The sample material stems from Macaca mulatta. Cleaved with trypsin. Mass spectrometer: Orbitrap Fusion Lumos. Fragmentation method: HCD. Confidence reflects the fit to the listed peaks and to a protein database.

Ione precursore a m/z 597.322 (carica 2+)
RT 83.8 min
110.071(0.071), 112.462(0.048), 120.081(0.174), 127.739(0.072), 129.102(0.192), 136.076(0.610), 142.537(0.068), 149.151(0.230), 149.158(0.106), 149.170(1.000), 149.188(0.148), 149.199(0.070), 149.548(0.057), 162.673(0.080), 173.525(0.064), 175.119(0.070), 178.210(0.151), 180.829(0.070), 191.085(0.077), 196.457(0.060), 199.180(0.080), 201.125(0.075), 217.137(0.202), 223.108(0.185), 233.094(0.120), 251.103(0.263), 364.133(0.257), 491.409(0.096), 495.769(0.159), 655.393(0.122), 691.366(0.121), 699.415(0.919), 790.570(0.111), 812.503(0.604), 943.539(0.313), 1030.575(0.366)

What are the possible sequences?
YSMITPNVLR
Assignment confidence: 99%
Not ruled out: none close

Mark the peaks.
136.076	immonium Y
175.119	y1
223.108	a2
233.094	b2-H2O
251.103	b2
364.133	b3-H2O
699.415	y6
812.503	y7
943.539	y8
1030.575	y9

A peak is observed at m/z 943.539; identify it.
That's y8 at m/z 943.539, in other words the last 8 residues (MITPNVLR), charge 1+.

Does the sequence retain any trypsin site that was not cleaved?
No missed sites.

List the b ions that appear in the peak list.
b2.

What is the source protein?
Complement C3 (C3, H9EXI6), residues 26 to 35 (not unique: other genes encoding it, 1).